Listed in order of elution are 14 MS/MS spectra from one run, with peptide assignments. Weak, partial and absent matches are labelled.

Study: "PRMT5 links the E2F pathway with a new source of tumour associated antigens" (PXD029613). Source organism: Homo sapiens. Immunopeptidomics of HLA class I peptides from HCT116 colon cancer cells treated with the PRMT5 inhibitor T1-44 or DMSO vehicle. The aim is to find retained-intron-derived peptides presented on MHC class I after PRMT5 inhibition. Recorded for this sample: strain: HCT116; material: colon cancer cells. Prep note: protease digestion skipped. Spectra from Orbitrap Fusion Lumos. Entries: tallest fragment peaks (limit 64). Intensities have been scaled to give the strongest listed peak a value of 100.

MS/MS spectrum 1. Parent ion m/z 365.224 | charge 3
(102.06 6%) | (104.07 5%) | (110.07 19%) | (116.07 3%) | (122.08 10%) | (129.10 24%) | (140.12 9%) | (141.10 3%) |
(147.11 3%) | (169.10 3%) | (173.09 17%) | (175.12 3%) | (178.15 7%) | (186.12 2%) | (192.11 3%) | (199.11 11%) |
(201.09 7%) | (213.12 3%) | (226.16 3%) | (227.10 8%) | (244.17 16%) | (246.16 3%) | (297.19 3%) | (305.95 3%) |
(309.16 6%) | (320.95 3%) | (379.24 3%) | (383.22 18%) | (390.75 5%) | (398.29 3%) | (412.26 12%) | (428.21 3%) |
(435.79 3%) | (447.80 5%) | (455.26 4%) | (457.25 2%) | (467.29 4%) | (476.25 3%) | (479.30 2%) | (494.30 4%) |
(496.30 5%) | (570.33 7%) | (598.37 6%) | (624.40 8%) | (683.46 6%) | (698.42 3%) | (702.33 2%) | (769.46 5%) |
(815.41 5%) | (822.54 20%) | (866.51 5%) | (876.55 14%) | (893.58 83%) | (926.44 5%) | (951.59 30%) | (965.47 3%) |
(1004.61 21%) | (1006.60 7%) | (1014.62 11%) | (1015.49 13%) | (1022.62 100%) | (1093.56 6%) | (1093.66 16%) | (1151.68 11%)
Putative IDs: no reliable match

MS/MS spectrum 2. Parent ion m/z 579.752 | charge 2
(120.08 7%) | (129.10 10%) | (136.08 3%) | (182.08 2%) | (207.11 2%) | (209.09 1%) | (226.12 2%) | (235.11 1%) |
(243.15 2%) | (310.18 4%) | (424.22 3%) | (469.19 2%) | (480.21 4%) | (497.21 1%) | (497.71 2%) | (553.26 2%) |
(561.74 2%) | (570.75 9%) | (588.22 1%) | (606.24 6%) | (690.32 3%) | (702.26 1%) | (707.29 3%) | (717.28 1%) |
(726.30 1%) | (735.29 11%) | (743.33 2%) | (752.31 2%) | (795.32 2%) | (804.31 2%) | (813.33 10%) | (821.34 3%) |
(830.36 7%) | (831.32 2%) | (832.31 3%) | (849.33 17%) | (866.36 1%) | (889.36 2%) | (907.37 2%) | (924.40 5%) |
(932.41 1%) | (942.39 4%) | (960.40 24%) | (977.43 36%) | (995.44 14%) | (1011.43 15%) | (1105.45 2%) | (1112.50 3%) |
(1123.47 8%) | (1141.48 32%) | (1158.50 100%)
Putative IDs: unidentified

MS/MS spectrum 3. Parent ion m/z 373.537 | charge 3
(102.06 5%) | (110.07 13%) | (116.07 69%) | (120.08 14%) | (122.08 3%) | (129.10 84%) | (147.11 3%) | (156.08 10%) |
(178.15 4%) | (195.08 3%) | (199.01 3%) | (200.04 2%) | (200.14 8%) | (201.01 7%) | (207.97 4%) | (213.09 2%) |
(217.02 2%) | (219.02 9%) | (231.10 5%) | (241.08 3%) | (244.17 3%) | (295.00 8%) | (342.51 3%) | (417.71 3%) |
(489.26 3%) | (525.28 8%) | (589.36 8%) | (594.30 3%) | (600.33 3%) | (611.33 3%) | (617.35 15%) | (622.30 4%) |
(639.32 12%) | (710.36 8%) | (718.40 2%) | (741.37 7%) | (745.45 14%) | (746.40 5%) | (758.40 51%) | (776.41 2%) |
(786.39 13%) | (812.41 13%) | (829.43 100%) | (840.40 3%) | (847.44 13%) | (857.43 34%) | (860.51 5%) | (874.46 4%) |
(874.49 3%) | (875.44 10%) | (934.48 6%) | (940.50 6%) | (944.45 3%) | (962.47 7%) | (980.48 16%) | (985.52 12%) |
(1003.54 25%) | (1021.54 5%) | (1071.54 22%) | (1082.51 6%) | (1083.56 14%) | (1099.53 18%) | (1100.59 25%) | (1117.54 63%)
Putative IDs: {"EEKRNFAKP": "good"}
Identified fragments: 116.07: y1, 244.17: y2, 860.51: y7, 875.44: b7, 1003.54: b8, 241.08: b2-H2O, 525.28: b4-H2O, 639.32: b5-H2O, 786.39: b6-H2O, 857.43: b7-H2O, 985.52: b8-H2O, 102.06: a1, 231.10: a2, 847.44: a7, 489.26: internal RNFA, 120.08: Imm-F

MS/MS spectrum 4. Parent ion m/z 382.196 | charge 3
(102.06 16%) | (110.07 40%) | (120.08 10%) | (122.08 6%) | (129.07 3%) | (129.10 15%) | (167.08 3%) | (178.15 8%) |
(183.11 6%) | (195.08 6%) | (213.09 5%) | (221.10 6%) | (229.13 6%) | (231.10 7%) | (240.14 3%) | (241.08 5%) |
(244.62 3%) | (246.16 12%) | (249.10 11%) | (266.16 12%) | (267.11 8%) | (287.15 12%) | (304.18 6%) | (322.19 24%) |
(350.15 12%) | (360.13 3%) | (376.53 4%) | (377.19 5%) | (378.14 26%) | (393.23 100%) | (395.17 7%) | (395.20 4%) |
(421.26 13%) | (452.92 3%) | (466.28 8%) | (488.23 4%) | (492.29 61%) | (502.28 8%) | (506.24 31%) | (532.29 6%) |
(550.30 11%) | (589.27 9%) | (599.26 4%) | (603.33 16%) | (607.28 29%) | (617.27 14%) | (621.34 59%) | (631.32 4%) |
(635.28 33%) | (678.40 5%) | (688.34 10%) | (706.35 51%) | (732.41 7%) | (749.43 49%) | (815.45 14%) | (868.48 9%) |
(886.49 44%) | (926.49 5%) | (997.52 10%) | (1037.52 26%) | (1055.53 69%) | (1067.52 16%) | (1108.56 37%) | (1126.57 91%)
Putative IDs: {"EEHKEVFRA": "firm"}
Identified fragments: 246.16: y2, 393.23: y3, 492.29: y4, 621.34: y5, 749.43: y6, 886.49: y7, 1055.53: b8, 229.13: y2-NH3, 603.33: y5-H2O, 732.41: y6-NH3, 868.48: y7-H2O, 997.52: y8-H2O, 241.08: b2-H2O, 378.14: b3-H2O, 506.24: b4-H2O, 635.28: b5-H2O, 1037.52: b8-H2O, 102.06: a1, 231.10: a2, 249.10: internal EH-H2O, 266.16: internal HK, 267.11: internal EH, 304.18: internal FR, 377.19: internal EHK-H2O, 395.20: internal EHK, 532.29: internal EVFR, 110.07: Imm-H, 120.08: Imm-F

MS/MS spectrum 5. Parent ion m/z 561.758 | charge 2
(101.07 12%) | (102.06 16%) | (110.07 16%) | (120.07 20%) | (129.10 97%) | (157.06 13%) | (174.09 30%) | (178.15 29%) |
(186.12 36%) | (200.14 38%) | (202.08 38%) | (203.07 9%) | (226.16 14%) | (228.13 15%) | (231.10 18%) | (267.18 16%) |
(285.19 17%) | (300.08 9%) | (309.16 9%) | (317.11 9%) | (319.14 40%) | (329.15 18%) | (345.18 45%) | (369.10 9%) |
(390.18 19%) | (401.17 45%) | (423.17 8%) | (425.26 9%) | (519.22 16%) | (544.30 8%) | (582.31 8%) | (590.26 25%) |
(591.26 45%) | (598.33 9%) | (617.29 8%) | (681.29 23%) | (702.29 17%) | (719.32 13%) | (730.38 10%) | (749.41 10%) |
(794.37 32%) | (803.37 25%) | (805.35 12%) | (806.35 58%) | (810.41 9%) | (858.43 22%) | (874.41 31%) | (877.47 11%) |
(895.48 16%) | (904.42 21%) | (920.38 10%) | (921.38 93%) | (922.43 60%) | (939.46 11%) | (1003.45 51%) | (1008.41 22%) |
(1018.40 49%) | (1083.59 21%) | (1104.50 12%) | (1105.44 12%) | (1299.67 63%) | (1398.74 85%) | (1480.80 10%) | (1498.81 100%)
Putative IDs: {"AEQLRM[+15.9949]EET": "firm"}
Identified fragments: 120.07: y1, 681.29: y5, 794.37: y6, 922.43: y7, 329.15: b3, 598.33: b5, 874.41: b7, 1003.45: b8, 102.06: y1-H2O, 231.10: y2-H2O, 617.29: y5-CH4SO, 730.38: y6-CH4SO, 858.43: y7-CH4SO, 904.42: y7-H2O, 810.41: b7-CH4SO, 939.46: b8-CH4SO, 101.07: Imm-Q
Probable co-eluting peptide: NSDSQAEAHY (2+), giving 202.08: b2, 317.11: b3, 319.14: y2, 390.18: y3, 519.22: y4, 590.26: y5, 805.35: y7, 920.38: y8

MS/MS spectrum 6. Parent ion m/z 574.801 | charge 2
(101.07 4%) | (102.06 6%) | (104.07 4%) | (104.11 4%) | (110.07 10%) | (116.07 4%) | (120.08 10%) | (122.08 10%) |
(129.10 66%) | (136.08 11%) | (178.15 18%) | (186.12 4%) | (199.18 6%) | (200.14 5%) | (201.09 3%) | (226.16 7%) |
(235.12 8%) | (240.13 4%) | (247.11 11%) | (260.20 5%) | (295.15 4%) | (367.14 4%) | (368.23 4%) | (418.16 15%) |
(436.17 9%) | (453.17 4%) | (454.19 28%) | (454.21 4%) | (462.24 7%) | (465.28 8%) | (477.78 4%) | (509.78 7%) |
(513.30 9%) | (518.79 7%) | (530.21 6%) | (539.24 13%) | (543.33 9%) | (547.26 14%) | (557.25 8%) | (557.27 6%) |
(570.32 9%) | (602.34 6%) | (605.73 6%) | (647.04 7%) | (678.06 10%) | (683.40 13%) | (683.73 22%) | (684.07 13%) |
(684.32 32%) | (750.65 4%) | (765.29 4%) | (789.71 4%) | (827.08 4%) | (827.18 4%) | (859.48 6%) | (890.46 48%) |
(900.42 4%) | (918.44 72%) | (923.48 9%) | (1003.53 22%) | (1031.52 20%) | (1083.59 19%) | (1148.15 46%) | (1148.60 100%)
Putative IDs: unknown

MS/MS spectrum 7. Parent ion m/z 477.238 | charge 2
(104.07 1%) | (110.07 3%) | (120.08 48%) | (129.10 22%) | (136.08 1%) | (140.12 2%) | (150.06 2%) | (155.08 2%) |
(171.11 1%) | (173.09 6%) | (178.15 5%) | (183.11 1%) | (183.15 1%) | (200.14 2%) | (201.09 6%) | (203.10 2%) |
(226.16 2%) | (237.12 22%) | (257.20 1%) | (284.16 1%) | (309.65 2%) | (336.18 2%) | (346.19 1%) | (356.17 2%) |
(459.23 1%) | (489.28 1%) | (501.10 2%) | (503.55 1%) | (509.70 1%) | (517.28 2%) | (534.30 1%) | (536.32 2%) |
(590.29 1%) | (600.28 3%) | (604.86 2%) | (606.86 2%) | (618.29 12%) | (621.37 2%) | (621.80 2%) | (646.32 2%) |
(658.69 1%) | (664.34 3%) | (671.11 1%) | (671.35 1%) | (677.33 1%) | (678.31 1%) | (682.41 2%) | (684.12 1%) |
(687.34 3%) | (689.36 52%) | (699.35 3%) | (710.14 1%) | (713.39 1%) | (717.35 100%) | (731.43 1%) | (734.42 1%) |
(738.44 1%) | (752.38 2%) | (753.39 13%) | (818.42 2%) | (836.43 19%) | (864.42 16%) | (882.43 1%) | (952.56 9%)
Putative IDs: {"AESRSSVFA": "good"}
Identified fragments: 237.12: y2, 753.39: y7, 882.43: y8, 201.09: b2, 618.29: b6, 309.65: b6++, 717.35: b7, 864.42: b8, 600.28: b6-H2O, 699.35: b7-H2O, 173.09: a2, 590.29: a6, 689.36: a7, 836.43: a8, 120.08: Imm-F

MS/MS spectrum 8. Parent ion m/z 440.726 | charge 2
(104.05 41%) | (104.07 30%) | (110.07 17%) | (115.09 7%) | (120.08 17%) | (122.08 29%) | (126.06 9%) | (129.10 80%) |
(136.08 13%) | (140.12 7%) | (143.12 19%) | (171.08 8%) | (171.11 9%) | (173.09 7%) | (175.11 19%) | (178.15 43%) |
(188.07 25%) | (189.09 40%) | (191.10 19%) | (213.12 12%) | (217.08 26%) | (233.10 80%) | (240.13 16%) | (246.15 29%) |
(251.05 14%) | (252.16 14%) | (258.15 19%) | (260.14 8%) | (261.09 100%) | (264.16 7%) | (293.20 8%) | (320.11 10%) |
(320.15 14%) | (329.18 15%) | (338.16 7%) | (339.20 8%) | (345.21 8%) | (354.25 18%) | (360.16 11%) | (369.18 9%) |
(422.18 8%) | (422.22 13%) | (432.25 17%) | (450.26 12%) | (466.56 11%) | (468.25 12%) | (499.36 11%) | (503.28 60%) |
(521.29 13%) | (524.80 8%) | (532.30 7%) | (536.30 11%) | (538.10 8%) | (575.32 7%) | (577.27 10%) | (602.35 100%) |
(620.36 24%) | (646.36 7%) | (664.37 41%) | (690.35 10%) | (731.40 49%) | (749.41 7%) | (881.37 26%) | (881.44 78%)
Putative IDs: no peptide assigned

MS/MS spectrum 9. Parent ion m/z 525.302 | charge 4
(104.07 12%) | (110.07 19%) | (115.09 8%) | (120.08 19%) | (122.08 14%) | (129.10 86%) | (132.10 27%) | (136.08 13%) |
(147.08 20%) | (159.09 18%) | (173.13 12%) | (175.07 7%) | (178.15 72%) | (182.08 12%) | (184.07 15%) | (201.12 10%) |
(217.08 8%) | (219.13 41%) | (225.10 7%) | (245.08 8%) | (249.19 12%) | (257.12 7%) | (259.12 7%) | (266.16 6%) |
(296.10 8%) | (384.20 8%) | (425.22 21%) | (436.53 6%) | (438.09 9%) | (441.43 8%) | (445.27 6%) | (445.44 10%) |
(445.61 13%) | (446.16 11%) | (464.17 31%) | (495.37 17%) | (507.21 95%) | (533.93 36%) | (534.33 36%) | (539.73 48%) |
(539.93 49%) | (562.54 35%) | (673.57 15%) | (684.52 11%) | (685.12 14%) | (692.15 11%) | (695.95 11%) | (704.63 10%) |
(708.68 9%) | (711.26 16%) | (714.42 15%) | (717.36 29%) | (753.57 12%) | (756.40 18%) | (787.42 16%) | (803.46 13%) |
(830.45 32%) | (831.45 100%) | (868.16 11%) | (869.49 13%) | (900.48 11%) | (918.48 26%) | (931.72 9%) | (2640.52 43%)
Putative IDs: unassigned

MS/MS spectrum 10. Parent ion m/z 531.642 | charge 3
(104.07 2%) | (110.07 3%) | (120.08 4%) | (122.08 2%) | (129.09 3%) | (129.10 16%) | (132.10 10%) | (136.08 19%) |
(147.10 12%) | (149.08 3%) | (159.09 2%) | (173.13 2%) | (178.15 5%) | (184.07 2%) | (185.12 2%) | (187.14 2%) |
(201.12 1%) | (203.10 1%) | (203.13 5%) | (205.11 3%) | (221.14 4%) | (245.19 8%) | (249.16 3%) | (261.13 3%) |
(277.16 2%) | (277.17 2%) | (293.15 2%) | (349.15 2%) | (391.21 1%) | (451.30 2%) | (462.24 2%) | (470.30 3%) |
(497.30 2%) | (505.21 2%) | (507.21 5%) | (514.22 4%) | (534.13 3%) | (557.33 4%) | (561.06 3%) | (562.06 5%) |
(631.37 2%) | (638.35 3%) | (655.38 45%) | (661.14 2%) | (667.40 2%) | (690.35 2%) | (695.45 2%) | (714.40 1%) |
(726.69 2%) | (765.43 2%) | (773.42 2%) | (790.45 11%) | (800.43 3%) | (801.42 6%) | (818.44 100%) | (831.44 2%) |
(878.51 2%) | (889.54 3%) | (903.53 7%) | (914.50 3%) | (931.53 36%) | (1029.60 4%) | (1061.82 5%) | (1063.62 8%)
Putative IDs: no reliable match

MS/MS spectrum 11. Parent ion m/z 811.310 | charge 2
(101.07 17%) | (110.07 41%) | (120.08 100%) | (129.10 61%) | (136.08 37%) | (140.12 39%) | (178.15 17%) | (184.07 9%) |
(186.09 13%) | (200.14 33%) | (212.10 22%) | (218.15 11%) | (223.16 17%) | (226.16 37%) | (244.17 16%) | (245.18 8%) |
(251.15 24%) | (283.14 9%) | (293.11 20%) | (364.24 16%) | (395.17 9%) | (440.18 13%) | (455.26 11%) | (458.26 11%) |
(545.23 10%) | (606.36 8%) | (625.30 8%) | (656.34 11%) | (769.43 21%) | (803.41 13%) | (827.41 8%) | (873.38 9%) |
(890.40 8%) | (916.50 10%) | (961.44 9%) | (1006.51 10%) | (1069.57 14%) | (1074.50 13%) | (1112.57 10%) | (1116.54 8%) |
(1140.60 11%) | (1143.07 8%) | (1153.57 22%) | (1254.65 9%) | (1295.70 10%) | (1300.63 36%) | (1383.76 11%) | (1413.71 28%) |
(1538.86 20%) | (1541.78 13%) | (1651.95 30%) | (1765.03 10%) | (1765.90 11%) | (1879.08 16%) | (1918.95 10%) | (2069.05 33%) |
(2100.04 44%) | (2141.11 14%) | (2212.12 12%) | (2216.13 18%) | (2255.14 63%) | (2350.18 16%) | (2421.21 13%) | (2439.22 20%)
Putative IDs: no confident match

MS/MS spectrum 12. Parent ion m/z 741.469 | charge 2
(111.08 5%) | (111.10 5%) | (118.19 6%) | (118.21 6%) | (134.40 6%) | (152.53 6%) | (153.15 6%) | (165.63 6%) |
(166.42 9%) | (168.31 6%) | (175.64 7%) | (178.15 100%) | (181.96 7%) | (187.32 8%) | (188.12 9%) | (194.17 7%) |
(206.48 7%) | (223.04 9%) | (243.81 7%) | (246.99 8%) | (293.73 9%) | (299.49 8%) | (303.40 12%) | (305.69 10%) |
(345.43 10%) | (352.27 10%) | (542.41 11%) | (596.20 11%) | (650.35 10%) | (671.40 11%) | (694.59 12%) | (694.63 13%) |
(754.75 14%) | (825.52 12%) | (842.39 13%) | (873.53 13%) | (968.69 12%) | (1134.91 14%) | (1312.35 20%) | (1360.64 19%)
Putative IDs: not identified

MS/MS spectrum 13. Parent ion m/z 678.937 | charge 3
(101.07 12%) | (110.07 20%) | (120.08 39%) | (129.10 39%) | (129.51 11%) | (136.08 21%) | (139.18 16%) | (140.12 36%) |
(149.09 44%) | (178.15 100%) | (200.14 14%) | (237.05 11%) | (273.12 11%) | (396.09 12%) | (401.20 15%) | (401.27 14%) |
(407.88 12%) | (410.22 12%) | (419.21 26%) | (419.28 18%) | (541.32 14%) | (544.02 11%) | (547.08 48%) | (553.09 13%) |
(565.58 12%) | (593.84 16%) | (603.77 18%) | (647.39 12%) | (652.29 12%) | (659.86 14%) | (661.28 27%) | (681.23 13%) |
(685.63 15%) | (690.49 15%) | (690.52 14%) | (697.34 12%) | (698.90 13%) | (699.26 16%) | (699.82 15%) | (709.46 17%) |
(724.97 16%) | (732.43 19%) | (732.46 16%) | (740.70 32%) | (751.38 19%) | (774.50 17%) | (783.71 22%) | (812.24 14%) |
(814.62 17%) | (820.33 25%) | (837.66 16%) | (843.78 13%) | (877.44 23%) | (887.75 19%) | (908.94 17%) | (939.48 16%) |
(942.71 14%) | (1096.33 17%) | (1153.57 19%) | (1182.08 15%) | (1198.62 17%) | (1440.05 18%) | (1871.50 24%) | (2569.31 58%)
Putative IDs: unidentified

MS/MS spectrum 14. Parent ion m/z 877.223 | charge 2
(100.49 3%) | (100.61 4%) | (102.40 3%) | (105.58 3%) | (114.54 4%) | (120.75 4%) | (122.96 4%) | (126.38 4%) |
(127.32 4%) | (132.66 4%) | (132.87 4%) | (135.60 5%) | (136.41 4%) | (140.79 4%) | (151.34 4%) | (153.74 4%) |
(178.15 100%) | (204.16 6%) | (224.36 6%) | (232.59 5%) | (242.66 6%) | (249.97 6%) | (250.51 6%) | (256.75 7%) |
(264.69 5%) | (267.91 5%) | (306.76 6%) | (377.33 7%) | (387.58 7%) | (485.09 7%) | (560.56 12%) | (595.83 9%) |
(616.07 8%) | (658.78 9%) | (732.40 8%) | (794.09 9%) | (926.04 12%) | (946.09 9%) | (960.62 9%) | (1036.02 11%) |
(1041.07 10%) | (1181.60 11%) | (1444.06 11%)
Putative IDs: no peptide assigned